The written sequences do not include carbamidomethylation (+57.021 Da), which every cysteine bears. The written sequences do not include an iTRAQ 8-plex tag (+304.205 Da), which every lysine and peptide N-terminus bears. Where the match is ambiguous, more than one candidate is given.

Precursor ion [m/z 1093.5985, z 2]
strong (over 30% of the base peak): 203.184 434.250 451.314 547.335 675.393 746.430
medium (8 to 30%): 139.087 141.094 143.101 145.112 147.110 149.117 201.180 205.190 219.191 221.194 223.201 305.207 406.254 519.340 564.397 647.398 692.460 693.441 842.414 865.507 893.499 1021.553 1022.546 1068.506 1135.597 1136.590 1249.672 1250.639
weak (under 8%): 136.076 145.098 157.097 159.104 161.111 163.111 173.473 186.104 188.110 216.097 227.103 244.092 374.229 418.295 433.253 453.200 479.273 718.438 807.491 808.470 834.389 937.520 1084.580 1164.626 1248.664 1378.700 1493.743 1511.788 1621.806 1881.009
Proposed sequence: ELQAFENIEDEIK [confident]
Mods: only the fixed ones
Chemical formula: C83[13C]14H156N22[15N]2O32
Monoisotopic mass: 2185.1728 Da
Matched intensity: 55%
Backbone bonds with an ion: 12 of 12
Precursor neutral mass: 2185.182 Da
Fragment matches: 434.250: b1, 675.393: b3, 451.314: y1, 746.430: b4, 547.335: b2, 893.499: b5, 1136.590: b7, 564.397: y2, 1022.546: b6, 519.340: a2, 647.398: a3, 406.254: a1, 865.507: a5, 1249.672: b8, 693.441: y3, 1493.743: b10, 718.438: a4, 937.520: y5, 1621.806: y11-18, 808.470: y4, 1164.626: y7, 244.092: int EN, 216.097: int EN-28, 1084.580: precursor-18^2+, 1378.700: b9, 1511.788: y10

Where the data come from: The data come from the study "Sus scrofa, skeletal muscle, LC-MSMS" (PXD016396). The biological source of the sample is Sus scrofa domesticus. Sample details: run type: fraction series; strain: Duroc x Landrace x Large White crossbred; material: longissimus dorsi skeletal muscle; multiplexed diets: control (1.31% lysine), lysine deficiency (0.83% lysine), lysine rescue, pooled reference; fraction: 8. Protease: trypsin. How were the spectra acquired? On Orbitrap Fusion, using HCD.